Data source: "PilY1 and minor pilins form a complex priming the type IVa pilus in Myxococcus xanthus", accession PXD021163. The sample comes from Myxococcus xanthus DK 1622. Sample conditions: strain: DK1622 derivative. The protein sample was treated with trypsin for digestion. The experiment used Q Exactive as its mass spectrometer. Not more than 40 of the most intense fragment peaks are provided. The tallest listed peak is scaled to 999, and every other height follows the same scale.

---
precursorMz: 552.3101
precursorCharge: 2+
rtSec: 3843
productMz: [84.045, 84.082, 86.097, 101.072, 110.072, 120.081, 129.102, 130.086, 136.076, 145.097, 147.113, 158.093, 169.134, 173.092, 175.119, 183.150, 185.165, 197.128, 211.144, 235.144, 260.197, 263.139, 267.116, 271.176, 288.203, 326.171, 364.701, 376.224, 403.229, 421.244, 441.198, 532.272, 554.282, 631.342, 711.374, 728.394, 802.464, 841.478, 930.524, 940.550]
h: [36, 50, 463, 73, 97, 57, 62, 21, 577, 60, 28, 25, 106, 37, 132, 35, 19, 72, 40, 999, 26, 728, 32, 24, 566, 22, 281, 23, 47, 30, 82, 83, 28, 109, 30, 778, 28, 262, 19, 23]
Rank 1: YVLPVEDLR - 0.99
Theoretical neutral mass: 1102.6023 Da | Intensity explained: 90% | Cleavages seen: 8 of 8 | Protein's organism: Myxococcus xanthus | Order taken from the database: none
What each peak is: 175.12 y1, 288.20 y2, 403.23 y3, 532.27 y4, 631.34 y5, 728.39 y6, 364.70 y6²⁺, 841.48 y7, 421.24 y7²⁺, 940.55 y8, 263.14 b2, 376.22 b3, 158.09 y1-NH3, 271.18 y2-NH3, 711.37 y6-NH3, 235.14 a2, 169.13 int. PV-CO, 183.15 int. LP-CO, 197.13 int. PV, 211.14 int. LP, 326.17 int. PVE, 441.20 int. PVED, 554.28 int. PVEDL, 84.05 imm(E-H2O), 86.10 imm(L/I), 136.08 imm(Y)